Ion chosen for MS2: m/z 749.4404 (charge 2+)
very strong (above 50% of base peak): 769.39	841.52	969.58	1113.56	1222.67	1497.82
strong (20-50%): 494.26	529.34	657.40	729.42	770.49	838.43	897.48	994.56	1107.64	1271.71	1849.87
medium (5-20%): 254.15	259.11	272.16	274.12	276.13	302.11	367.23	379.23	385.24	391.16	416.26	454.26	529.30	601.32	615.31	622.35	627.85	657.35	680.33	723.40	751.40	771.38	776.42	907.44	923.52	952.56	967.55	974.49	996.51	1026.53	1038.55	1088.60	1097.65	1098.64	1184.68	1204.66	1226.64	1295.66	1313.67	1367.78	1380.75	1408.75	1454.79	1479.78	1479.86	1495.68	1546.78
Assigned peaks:
969.58: y8
841.52: y7
770.49: y6
1271.71: y11
657.40: y5
529.34: y4
952.56: y8-NH3
416.26: y3
1184.68: y10
1097.65: y9
657.35: b6
627.85: y11-NH3^2
529.30: b5
1367.78: y12-NH3
Best match: ILSSQQALQLLQR
Chance of being right: 99%
Modified residues: none
Error: -0.8 ppm
Cleavages seen: 9 of 12
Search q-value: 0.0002
Precursor neutral mass: 1496.866 Da

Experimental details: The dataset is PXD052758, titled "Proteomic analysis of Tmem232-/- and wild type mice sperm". In terms of species, the sample is from Mus musculus. Sample conditions: material: sperm from caudal epididymis; time: 8 weeks old; multiplexed genotypes: Tmem232 knockout and wild type. Proteolytic enzyme: trypsin. Instrument used: timsTOF Pro. Note that fragments of known charge are reported as if singly charged.